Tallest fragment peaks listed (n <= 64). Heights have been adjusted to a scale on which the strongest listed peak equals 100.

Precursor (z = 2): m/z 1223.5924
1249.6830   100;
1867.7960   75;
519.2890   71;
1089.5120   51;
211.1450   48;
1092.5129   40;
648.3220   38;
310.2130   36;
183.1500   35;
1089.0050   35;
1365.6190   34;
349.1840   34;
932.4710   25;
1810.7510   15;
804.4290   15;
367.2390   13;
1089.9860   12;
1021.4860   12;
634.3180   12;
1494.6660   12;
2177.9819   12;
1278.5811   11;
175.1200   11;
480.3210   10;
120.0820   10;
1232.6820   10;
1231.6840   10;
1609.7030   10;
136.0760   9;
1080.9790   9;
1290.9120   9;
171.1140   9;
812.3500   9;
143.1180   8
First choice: GLVPLVGSNN(+0.98)ESWC(+57.02)QGLDGLSSR [90%] or GLVPLVGSN(+0.98)NESWC(+57.02)QGLDGLSSR [10%]
Elemental formula: C103H164N30O37S
Error: +4.4 ppm
Intensity explained: 72%
Bond coverage: 17 of 22
Observed mass: 2445.170 Da
Order not fixed by the main ion series: G1-L2, S8-N9, G16-L17, G19-L20
Fragment annotation under the best match:
1867.7960 → y17
519.2890 → y5
1089.5120 → y20++ iso1
211.1450 → internal PL
1092.5129 → y10
310.2130 → internal LVP
183.1500 → internal PL-CO
1089.0050 → y20++
1365.6190 → y12
349.1840 → y3
932.4710 → y9
1810.7510 → y16
804.4290 → y8
367.2390 → b4
634.3180 → y6
1494.6660 → y13
1278.5811 → y11
175.1200 → y1
480.3210 → b5
1609.7030 → y14
171.1140 → b2
143.1180 → a2

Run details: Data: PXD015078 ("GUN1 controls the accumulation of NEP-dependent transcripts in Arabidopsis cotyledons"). Sample source (organism): Arabidopsis thaliana. Sample conditions: strain: Col-0; genotype: wild type; material: seedlings (cotyledons); treatment: none (no lincomycin); time: 6 days after sowing; extract: soluble protein fraction. For digestion, trypsin was used. MS instrument: Q Exactive.